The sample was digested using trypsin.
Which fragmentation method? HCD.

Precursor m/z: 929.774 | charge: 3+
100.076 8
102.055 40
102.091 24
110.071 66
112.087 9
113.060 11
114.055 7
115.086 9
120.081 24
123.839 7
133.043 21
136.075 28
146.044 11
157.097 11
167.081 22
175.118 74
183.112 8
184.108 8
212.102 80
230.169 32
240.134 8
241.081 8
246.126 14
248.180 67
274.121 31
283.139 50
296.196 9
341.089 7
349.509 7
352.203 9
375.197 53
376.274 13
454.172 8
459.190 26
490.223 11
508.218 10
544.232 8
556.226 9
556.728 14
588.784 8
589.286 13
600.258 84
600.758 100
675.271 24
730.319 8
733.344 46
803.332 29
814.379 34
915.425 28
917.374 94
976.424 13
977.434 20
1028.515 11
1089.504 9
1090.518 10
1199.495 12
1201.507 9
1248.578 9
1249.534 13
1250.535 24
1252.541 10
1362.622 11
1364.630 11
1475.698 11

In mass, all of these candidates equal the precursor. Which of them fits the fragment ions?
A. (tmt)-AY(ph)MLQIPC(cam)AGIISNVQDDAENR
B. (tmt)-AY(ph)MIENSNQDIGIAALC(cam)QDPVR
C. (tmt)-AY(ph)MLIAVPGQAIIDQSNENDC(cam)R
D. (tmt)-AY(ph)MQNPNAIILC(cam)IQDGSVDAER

(tmt)-AY(ph)MQNPNAIILC(cam)IQDGSVDAER, listed as D. Matched fragment ions of the b and y series: 3 for A, 3 for B, 3 for C and 15 for D.

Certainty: 0.99
Annotated peaks: y1 at 175.12, y3 at 375.20, y4 at 490.22, y5 at 589.29, y7 at 733.34, y9 at 976.42, y10 at 1089.50, y11 at 1249.53, y12 at 1362.62, y13 at 1475.70, b2 at 544.23, b3 at 675.27, b4 at 803.33, b5 at 917.37, b8 at 1199.50, int PNA at 283.14, imm. E at 102.06, imm. R-NH3 at 112.09, imm. C(cam) at 133.04, imm. Y at 136.08, tag ion at 230.17